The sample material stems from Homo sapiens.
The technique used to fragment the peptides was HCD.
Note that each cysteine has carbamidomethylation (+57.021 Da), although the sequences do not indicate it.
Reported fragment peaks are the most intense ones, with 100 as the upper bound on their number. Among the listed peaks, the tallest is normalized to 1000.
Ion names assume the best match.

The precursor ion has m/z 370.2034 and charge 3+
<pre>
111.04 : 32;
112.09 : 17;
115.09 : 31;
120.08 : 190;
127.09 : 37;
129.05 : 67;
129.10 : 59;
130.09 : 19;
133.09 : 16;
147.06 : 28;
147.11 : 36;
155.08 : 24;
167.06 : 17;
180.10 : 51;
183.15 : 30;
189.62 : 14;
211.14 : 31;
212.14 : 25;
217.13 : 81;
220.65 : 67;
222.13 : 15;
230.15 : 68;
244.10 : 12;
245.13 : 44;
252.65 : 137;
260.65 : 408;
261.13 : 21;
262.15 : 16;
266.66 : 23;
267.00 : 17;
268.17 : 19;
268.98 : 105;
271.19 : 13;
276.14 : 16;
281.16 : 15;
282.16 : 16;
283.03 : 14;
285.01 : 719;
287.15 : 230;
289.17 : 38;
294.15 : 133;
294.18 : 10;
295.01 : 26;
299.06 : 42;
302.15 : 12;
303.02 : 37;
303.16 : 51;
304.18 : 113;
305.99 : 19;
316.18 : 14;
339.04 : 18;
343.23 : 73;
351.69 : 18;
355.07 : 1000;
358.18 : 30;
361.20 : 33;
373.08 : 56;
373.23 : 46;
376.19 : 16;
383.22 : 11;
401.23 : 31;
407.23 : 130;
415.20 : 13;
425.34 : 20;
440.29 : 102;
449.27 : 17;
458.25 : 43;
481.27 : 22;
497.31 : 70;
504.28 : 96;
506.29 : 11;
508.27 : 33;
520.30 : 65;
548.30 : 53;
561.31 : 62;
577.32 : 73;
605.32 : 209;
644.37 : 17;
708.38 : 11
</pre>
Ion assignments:
147.11 y1 +K
294.15 y2 +M[Oxidation]
407.23 y3 +L
504.28 y4 +P
252.65 y4^2
561.31 y5 +G
281.16 y5^2
708.38 y6 +F
481.27 y8^2 +RP
304.18 b2 +FR
401.23 b3 +P
548.30 b4 +F
605.32 b5 +G
303.16 b5^2
351.69 b6^2 +P
129.10 y1-H2O
130.09 y1-NH3
230.15 y2-CH4SO
276.14 y2-H2O
343.23 y3-CH4SO
440.29 y4-CH4SO
220.65 y4-CH4SO^2
497.31 y5-CH4SO
644.37 y6-CH4SO
449.27 y8-CH4SO^2
287.15 b2-NH3
383.22 b3-H2O
373.23 a3
520.30 a4
577.32 a5
268.17 int. GPL
302.15 int. PFG
358.18 int. PLM[Oxidation]
415.20 int. GPLM[Oxidation]
458.25 int. RPFG
112.09 imm R-NH3
120.08 imm F
Putative peptide: FRPFGPLM[Oxidation]K - 50% or FRPFGPIM[Oxidation]K - 50%